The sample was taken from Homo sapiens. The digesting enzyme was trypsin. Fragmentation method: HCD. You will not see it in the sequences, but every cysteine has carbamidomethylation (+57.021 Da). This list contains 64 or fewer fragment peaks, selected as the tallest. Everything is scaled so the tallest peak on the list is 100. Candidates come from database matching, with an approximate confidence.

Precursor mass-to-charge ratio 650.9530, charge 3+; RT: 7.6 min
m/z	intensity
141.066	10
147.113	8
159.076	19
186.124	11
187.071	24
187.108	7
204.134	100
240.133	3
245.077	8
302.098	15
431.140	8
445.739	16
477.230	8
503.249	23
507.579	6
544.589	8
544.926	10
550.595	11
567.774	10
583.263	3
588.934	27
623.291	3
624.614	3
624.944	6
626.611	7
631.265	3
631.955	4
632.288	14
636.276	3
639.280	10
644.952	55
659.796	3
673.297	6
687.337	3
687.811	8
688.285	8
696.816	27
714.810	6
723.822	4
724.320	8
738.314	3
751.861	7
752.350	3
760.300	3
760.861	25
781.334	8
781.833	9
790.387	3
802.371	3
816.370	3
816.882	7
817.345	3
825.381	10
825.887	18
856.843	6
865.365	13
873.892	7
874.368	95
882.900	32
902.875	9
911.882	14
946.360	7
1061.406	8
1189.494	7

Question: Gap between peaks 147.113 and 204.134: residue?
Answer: The gap is 57.021, which matches glycine (G), residue mass 57.021.

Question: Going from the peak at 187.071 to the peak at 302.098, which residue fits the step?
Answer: The separation is 115.027, consistent with aspartate (D) at residue mass 115.027.

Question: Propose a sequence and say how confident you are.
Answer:
  GEDEKEEEDRKETGDGK	strong, 90%

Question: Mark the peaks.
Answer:
y(1): 147.113
a(2): 159.076
y(2)-H2O: 186.124
b(2): 187.071
y(2)-NH3: 187.108
y(2): 204.134
int ED: 245.077
b(3): 302.098
b(4): 431.140
y(8)++: 445.739
y(5): 477.230
y(9)++: 503.249
y(14)+++: 550.595
y(10)++: 567.774
y(15)+++: 588.934
y(11)-H2O++: 623.291
y(11)++: 632.288
p-H2O+++: 644.952
b(11)++: 673.297
y(12)-H2O++: 687.811
b(6): 688.285
y(12)++: 696.816
y(13)-H2O++: 751.861
y(13)-NH3++: 752.350
y(13)++: 760.861
y(14)-H2O++: 816.370
y(14)++: 825.381
y(14)++ iso1: 825.887
b(15)-H2O++: 865.365
y(15)-H2O++: 873.892
b(15)++: 874.368
y(15)++: 882.900
b(16)++: 902.875
b(8): 946.360